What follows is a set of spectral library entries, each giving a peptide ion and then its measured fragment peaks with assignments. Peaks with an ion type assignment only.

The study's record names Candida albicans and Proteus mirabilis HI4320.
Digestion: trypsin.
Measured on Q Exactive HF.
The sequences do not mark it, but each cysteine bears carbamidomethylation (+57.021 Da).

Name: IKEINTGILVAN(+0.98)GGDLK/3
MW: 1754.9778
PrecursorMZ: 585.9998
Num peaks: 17
129.102 100 y1-H2O
130.086 34 y1-NH3
147.113 88 y1
242.187 23 b2
244.092 30 int. AN(+0.98)G
260.196 73 y2
345.103 35 int. N(+0.98)GGD
353.217 39 b3-H2O
386.205 15 int. INTG
489.264 68 y5
604.295 59 y6
675.329 77 y7
738.406 20 b7-H2O
756.421 32 b7
774.400 26 y8
869.508 30 b8
887.480 45 y9
Certainty: firm, 99%

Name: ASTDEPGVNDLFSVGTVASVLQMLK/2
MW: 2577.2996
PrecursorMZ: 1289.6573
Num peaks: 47
120.081 8 Imm-F
129.102 32 y1-H2O
130.087 12 y1-NH3
147.113 24 y1
159.077 16 b2
240.134 25 int. VGT-H2O
242.114 11 b3-H2O
254.150 35 int. PGV
258.145 12 int. VGT
260.197 24 y2
328.114 10 int. TDE-H2O
341.220 15 int. VLQ
343.163 27 int. NDL
346.125 15 int. TDE
357.141 12 b4-H2O
357.215 8 int. VGTV
368.193 57 int. PGVN
371.232 8 int. ASVL
373.188 25 int. LQM
375.151 14 b4
391.238 35 y3
433.155 8 int. STDE
483.219 100 int. PGVND
486.184 12 b5-H2O
490.233 8 int. NDLF
501.286 15 y4-H2O
502.276 19 y4-NH3
504.193 16 b5
519.298 37 y4
596.304 20 int. PGVNDL
632.380 69 y5
640.261 9 b7-H2O
731.456 22 y6
757.337 11 b8
818.483 35 y7
889.519 52 y8
988.598 18 y9
1089.623 13 y10
1129.628 8 y11-NH3
1146.656 83 y11
1245.720 24 y12
1332.756 41 y13
1479.823 27 y14
1480.833 28 y14 iso1
1592.903 12 y15
1707.926 13 y16
2075.118 9 y20
Certainty: firm, 99%

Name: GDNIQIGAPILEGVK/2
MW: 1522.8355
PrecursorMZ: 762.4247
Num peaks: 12
129.102 60 y1-H2O
130.086 45 y1-NH3
145.061 31 a2
147.113 68 y1
287.097 76 b3
372.185 56 a4
400.183 32 b4
432.242 48 y4
453.265 30 int. PILE
545.324 36 y5
755.461 81 y7
883.521 100 y9
Certainty: firm, 99%

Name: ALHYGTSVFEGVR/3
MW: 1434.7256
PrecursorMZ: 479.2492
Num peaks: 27
120.081 100 Imm-F
129.102 10 int. GV-CO
136.076 11 Imm-Y
157.097 5 int. GV
158.092 19 y1-NH3
175.119 30 y1
187.073 3 int. EG
249.124 12 int. FE-CO
251.150 3 int. LH
273.135 9 int. HY-CO
277.118 7 int. FE
301.130 13 int. HY
304.176 10 b3-H2O
314.183 8 y3-NH3
322.187 49 b3
331.209 57 y3
334.140 9 int. FEG
442.239 8 y4-H2O
457.256 7 a4
460.251 45 y4
485.251 9 b4
542.273 9 b5
590.297 5 y5-NH3
607.319 57 y5
625.308 4 b6-H2O
643.318 4 b6
712.339 12 b7-H2O
Certainty: firm, 99%

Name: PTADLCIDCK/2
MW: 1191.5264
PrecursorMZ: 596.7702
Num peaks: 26
129.102 31 y1-H2O
130.086 16 y1-NH3
133.043 28 Imm-C(cam)
145.096 11 int. TA-CO
147.112 20 y1
171.112 60 a2
173.092 7 int. TA
181.096 45 b2-H2O
199.107 26 b2
246.125 10 int. LC-CO
252.134 16 b3-H2O
274.121 13 int. LC
288.118 18 int. TAD
289.131 11 y2-H2O
290.117 11 y2-NH3
300.155 7 int. ADL
307.143 100 y2
385.171 28 b4
389.148 28 int. DLC
422.171 37 y3
498.253 7 b5
535.253 14 y4
695.286 26 y5
808.365 15 y6
994.426 16 y8
1095.477 13 y9
Certainty: firm, 99%